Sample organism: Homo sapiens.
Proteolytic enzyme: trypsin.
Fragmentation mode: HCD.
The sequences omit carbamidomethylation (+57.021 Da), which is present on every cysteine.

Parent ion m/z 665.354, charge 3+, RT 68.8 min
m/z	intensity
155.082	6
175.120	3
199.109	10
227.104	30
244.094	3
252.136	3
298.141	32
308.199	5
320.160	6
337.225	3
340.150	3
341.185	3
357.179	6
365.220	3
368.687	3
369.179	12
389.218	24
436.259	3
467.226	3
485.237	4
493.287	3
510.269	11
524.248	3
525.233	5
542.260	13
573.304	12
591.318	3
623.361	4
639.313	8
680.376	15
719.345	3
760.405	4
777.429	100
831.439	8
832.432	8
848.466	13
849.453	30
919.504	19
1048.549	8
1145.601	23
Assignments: 175.120 [y1 +R], 510.269 [y4 +TSF], 680.376 [y6 +GI], 777.429 [y7 +P], 389.218 [y7^2+], 848.466 [y8 +A], 919.504 [y9 +A], 1048.549 [y10 +E], 1145.601 [y11 +P], 573.304 [y11^2+], 244.094 [b2 +QD], 357.179 [b3 +L], 485.237 [b4 +Q], 542.260 [b5 +G], 639.313 [b6 +P], 849.453 [b8 +PL], 760.405 [y7-NH3], 340.150 [b3-NH3], 467.226 [b4-H2O], 524.248 [b5-H2O], 525.233 [b5-NH3], 719.345 [b7-NH3], 831.439 [b8-H2O], 832.432 [b8-NH3], 155.082 [GP internal], 199.109 [PE-CO internal], 227.104 [PE internal], 252.136 [GPP internal], 298.141 [PEA internal], 308.199 [PPL internal], 365.220 [GPPL internal], 369.179 [PEAA internal]
Possible peptides:
1) QDLQGPPLPEAAPGITSFR (0.99)
Chemical formula: C89H140N24O28
Theoretical neutral mass: 1993.0269 Da
Explained intensity: 94%
Bonds covered: 13 of 18
Protein's organism: Homo sapiens